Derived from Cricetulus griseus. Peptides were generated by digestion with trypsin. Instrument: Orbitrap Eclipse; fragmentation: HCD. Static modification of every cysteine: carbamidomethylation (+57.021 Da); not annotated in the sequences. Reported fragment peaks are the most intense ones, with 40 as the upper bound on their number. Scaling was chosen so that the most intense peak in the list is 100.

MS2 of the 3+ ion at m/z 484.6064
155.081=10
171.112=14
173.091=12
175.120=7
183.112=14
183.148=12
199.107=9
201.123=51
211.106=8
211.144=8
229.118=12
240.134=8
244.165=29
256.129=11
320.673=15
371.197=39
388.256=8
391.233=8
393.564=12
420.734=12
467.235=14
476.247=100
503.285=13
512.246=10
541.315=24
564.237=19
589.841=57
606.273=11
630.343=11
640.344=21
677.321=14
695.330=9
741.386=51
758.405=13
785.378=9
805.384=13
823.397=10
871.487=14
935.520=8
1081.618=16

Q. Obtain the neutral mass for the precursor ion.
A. The calculation (m/z − 1.00728) × 3 returns 1450.797 Da.

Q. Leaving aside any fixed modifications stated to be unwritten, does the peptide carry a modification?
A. None.

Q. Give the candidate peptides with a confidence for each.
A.
  ATTPPIIQEEKPK (99%)

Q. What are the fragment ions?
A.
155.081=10 [b_2-H2O]
171.112=14 [unknown]
173.091=12 [b_2]
175.120=7 [unknown]
183.112=14 [unknown]
183.148=12 [unknown]
199.107=9 [unknown]
201.123=51 [unknown]
211.106=8 [unknown]
211.144=8 [unknown]
229.118=12 [unknown]
240.134=8 [unknown]
244.165=29 [y_2]
256.129=11 [b_3-H2O]
320.673=15 [unknown]
371.197=39 [unknown]
388.256=8 [unknown]
391.233=8 [unknown]
393.564=12 [y_10(3+)]
420.734=12 [unknown]
467.235=14 [unknown]
476.247=100 [unknown]
503.285=13 [unknown]
512.246=10 [unknown]
541.315=24 [y_9(2+)]
564.237=19 [unknown]
589.841=57 [y_10(2+)]
606.273=11 [unknown]
630.343=11 [y_5]
640.344=21 [unknown]
677.321=14 [unknown]
695.330=9 [unknown]
741.386=51 [unknown]
758.405=13 [y_6]
785.378=9 [unknown]
805.384=13 [unknown]
823.397=10 [unknown]
871.487=14 [y_7]
935.520=8 [unknown]
1081.618=16 [y_9]